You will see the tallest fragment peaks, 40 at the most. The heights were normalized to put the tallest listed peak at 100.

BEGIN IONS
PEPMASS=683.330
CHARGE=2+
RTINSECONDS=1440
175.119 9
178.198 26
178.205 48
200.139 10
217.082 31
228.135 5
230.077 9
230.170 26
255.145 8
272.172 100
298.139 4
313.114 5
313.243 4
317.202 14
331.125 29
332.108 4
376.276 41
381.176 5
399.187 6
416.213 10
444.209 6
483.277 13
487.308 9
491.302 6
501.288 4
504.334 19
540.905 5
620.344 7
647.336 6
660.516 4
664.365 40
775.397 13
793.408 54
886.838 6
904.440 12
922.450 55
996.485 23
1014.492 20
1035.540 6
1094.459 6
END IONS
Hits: {"TDNIEEC[Carbamidomethyl]QK[TMT6plex]": 0.99}
Modified residues: carbamidomethylation on C7 and a TMT 6/10/11-plex tag on K9
Calculated mass: 1364.6445 Da
Bond coverage: 7 of 8
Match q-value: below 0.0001
Precursor neutral mass: 1364.645 Da
Annotated peaks: 922.450: y5, 793.408: y4, 376.276: y1, 664.365: y3, 217.082: b2, 331.125: b3, 230.170: intact tag, 504.334: y2, 775.397: y4-H2O, 904.440: y5-H2O, 416.213: a4, 200.139: internal NI-CO, 487.308: y2-NH3, 230.077: internal DN, 647.336: y3-NH3, 1035.540: y6, 444.209: b4, 228.135: internal NI, 313.114: b3-H2O

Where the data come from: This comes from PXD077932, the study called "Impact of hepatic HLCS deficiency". Material from Mus musculus was analysed. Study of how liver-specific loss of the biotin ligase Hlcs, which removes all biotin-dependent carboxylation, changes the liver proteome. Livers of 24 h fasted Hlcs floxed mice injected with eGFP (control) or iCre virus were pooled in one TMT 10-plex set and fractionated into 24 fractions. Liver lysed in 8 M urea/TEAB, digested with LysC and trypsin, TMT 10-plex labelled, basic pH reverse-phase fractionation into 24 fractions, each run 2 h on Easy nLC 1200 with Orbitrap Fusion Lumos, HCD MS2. The sample: run type: fraction series; material: liver; genotype: Hlcs floxed; time: 24 h fasted; tmt mix: eGFP-injected control and iCre-injected Hlcs liver knockout; fraction: 12. Proteins were proteolysed with trypsin. Fragmentation was carried out by HCD, with Orbitrap Fusion Lumos as the instrument.